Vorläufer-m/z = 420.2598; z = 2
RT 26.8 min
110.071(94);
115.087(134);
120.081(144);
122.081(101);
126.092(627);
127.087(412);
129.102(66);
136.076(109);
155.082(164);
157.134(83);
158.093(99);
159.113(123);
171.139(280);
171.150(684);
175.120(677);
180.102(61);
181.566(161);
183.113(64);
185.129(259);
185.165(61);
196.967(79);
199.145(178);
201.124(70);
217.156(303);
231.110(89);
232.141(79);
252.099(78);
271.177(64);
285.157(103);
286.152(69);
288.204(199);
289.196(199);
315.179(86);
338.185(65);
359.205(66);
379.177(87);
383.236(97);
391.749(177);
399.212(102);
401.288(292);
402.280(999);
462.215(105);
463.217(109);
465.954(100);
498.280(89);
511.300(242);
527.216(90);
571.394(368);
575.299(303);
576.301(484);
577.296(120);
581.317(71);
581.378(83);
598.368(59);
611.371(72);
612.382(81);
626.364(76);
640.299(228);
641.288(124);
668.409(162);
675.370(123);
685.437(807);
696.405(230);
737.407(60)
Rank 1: GPNK[Acetyl]ILR 99%
Modifications: acetylation on K4; Theoretical neutral mass: 838.5025 Da; Precursor error: +3.0 ppm; Share of listed intensity explained: 35%; Backbone bonds with an ion: 6 of 6; Neutral mass: 838.505 Da
Labelled peaks:
126.09,immonium K(ac)-NH3
127.09,a2
155.08,b2
158.09,y1-NH3
175.12,y1
252.10,b3-NH3
271.18,y2-NH3
288.20,y2
383.24,y6-NH3++
391.75,y6++
401.29,y3
571.39,y4
668.41,y5-NH3
685.44,y5

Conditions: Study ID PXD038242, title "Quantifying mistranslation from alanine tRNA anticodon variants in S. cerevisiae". Sampled organism(s): Saccharomyces cerevisiae. Proteins were digested with trypsin. Spectra were acquired by HCD fragmentation; the instrument was Orbitrap Eclipse.